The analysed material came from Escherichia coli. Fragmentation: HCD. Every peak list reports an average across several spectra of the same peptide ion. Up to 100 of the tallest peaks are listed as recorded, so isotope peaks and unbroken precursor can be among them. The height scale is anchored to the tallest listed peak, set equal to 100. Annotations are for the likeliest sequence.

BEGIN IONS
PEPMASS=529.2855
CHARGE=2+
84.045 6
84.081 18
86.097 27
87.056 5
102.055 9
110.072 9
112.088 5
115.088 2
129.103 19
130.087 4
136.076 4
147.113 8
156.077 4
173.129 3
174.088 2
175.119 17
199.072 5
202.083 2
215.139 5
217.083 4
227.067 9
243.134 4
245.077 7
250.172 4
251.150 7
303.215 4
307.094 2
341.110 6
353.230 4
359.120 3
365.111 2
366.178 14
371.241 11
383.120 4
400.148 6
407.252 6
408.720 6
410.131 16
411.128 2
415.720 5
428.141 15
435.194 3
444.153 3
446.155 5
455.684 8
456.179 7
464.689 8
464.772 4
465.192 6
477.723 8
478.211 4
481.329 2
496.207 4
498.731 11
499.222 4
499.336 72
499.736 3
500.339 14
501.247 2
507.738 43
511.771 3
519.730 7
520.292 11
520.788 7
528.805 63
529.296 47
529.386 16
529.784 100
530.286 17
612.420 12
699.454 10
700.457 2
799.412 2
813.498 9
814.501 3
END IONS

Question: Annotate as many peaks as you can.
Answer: 147.113 y1 | 303.215 y2 | 499.336 y4 | 250.172 y4++ | 612.420 y5 | 699.454 y6 | 813.498 y7 | 407.252 y7++ | 245.077 b2 | 359.120 b3 | 446.155 b4 | 129.103 y1-H2O | 130.087 y1-NH3 | 481.329 y4-H2O | 227.067 b2-H2O | 341.110 b3-H2O | 428.141 b4-H2O | 102.055 a1 | 217.083 a2 | 174.088 int. NS-CO | 202.083 int. NS | 353.230 int. PVR | 84.045 Imm-E-H2O | 84.081 Imm-K-NH3 | 86.097 Imm-L/I | 87.056 Imm-N | 112.088 Imm-R-NH3 | 500.339 y4 iso1 | 700.457 y6 iso1 | 814.501 y7 iso1

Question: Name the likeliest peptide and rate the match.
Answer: EDNSLPVRK
Confidence: 99%

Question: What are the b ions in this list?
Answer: b2, b3 and b4.

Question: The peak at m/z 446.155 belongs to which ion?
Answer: At m/z 446.155 the ion is b4, which denotes the first 4 residues (EDNS), charge 1+.

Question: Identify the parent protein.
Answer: Alkyl hydroperoxide reductase subunit F (ahpF, P35340), residues 54 to 62.

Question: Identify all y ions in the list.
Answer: y1, y2, y4, y5, y6 and y7.